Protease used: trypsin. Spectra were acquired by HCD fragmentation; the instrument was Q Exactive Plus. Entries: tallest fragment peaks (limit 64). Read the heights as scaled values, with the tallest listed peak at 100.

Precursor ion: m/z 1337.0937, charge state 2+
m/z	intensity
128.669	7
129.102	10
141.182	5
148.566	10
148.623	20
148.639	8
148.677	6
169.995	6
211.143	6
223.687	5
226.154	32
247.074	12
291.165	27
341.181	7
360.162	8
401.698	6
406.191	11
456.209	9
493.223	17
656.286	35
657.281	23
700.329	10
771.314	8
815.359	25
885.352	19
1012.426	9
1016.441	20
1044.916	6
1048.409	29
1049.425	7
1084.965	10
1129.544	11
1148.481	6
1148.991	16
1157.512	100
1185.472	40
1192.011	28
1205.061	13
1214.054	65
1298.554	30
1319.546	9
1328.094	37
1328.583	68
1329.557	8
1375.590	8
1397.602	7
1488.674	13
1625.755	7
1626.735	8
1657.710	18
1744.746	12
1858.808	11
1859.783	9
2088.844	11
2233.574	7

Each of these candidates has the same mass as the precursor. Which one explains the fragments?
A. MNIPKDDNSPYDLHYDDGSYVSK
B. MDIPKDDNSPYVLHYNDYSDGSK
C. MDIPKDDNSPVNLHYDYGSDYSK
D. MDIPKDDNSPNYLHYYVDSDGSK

Final answer: B, MDIPKDDNSPYVLHYNDYSDGSK.

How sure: confident
Peaks accounted for: y1-H2O at 129.102; internal IP at 211.143; internal PK at 226.154; b2 at 247.074; y3 at 291.165; internal PKD at 341.181; b3 at 360.162; y4 at 406.191; internal PKDD at 456.209; y5 at 493.223; y6 at 656.286; internal PKDDNS at 657.281; b6 at 700.329; y7 at 771.314; b7 at 815.359; y8 at 885.352; b9 at 1016.441; y9 at 1048.409; y20-NH3++ at 1148.991; y20++ at 1157.512; y10 at 1185.472; b20++ at 1192.011; y21-H2O++ at 1205.061; y21++ at 1214.054; y11 at 1298.554; precursor-H2O++ at 1328.094; precursor-NH3++ at 1328.583; b13 at 1488.674; b14 at 1625.755; y16 at 1858.808; y18 at 2088.844